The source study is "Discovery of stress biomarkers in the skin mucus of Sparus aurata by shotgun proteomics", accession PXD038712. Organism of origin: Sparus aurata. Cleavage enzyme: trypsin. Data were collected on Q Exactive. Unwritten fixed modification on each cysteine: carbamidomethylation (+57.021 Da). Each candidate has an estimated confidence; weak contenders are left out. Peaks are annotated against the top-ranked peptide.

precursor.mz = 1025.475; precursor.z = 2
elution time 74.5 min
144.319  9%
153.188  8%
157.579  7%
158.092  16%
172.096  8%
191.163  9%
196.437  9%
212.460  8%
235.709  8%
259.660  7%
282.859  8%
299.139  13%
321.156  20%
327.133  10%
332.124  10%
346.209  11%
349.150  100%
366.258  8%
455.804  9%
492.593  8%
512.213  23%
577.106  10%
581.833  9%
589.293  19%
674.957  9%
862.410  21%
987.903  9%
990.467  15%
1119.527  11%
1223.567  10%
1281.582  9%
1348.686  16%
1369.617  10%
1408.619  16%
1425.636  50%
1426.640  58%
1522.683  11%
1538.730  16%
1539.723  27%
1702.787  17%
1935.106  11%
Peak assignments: 158.092 [a2]; 299.139 [internal YY-CO]; 321.156 [a3]; 327.133 [internal YY]; 332.124 [b3-NH3]; 346.209 [y3]; 349.150 [b3]; 512.213 [b4]; 589.293 [y5]; 862.410 [y7]; 990.467 [y8]; 1281.582 [y10]; 1408.619 [y12-NH3]; 1425.636 [y12]; 1426.640 [y12 M+1]; 1538.730 [y13]; 1539.723 [y13 M+1]
Best match: NAYYIGSYQQCINEAQK
How sure: very strong
Modified residues: only the fixed ones | Calculated monoisotopic mass: 2048.9262 Da | Backbone bonds with an ion: 8 of 16